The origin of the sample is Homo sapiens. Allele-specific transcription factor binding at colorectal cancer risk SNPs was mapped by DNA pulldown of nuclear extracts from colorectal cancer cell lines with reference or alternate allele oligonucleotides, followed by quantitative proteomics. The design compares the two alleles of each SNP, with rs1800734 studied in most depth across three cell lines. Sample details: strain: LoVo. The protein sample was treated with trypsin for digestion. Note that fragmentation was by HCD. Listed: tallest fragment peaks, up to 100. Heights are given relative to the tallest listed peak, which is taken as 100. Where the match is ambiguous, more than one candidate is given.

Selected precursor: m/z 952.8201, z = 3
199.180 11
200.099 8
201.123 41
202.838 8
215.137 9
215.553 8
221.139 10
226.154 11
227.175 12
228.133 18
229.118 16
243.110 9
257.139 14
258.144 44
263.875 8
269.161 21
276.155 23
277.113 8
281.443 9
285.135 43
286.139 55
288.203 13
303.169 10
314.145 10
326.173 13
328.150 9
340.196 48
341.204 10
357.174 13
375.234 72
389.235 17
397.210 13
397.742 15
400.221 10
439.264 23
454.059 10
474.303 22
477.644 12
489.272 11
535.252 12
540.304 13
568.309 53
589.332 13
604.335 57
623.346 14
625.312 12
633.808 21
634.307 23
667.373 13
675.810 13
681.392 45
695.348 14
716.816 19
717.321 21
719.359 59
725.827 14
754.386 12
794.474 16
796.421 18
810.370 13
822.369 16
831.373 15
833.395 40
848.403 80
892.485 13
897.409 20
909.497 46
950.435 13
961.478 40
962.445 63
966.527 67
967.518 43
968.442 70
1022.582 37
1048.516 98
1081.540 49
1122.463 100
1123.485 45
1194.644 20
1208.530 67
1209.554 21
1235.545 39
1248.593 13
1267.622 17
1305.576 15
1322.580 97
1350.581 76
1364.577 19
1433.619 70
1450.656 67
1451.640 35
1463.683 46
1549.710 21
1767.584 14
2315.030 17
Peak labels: {"258.144": "y2-H2O", "276.155": "y2", "286.139": "int. LGD", "389.235": "y3", "540.304": "b10^2+", "568.309": "b5", "604.335": "y5", "667.373": "b6", "716.816": "y12-H2O^2+", "717.321": "y12-NH3^2+", "719.359": "y6", "725.827": "y12^2+", "796.421": "b7", "831.373": "y7-NH3", "848.403": "y7", "892.485": "b8-NH3", "909.497": "b8", "961.478": "y8", "1022.582": "b9", "1048.516": "y9", "1194.644": "b11", "1208.530": "y10", "1305.576": "y11-NH3", "1322.580": "y11", "1433.619": "y12-NH3", "1450.656": "y12", "1549.710": "y13"}
Candidate: [Carbamyl]-DLPKAVELLGDIVQNC[Carbamidomethyl]SLEDSQIEK [0.80]; else DLPK[Carbamyl]AVELLGDIVQNC[Carbamidomethyl]SLEDSQIEK [0.20]